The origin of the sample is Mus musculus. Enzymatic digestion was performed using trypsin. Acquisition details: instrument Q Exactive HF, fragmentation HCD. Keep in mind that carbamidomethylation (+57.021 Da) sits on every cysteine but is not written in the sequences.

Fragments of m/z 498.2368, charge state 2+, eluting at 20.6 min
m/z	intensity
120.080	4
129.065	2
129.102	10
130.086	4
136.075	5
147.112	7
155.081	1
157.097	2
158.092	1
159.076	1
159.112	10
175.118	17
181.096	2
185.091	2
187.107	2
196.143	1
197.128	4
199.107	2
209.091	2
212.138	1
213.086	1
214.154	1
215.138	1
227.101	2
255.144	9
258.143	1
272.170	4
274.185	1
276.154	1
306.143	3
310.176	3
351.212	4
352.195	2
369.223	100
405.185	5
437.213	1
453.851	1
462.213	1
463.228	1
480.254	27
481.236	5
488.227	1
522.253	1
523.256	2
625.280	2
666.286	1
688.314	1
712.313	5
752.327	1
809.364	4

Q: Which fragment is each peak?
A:
- y1 +K, 147.112
- y2 +E, 276.154
- y4 +GE, 462.213
- y5 +Y, 625.280
- y6 +S, 712.313
- y7 +P, 809.364
- y7++, 405.185
- b2 +SV, 187.107
- y1-H2O, 129.102
- y1-NH3, 130.086
- y2-H2O, 258.143
- a2, 159.112
- Imm-Y, 136.075

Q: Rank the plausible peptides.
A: SVPSYGEEK
Estimated confidence: secure, 99%
Alternative assignments: none

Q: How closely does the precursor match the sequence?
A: The theoretical m/z is 498.2376, which gives an error of -1.7 ppm.

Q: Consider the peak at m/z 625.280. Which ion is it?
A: m/z 625.280 is identified as y5, representing the last 5 residues (YGEEK), charge 1+.

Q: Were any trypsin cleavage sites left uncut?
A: Count: 0.